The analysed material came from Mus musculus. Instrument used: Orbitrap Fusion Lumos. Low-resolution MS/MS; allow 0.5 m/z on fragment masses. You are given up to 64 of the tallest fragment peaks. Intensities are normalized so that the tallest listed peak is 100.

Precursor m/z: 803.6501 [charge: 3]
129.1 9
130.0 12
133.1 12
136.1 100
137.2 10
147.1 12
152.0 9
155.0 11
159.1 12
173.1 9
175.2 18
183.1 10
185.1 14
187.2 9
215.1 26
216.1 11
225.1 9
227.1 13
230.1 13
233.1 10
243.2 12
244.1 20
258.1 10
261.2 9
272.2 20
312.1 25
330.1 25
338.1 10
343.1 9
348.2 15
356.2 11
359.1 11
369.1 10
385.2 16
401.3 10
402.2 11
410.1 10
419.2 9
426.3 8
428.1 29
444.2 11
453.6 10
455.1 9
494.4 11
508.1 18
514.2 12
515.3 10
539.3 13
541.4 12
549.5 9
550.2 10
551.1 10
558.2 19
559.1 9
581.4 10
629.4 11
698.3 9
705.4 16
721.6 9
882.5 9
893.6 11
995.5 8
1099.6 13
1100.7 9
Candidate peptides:
- S(ph)LEETLHNVDLS(ph)S(ph)DDELPR (possible)
- SLEET(ph)LHNVDLS(ph)S(ph)DDELPR (unlikely)
- S(ph)LEET(ph)LHNVDLS(ph)SDDELPR (unlikely)
- S(ph)LEET(ph)LHNVDLSS(ph)DDELPR (unlikely)
From protein: Caveolae-associated protein 2 (Cavin2, Q63918)
Residues: 192-210
Protein's organism: Mus musculus
Labelled peaks for the leading candidate: y2^2 (136.1) | b3-98 (312.1) | y2 (272.2) | y1 (175.2) | y3 (385.2) | b4 (539.3) | y4 (514.2) | y5 (629.4) | b3 (410.1) | b2-98 (183.1)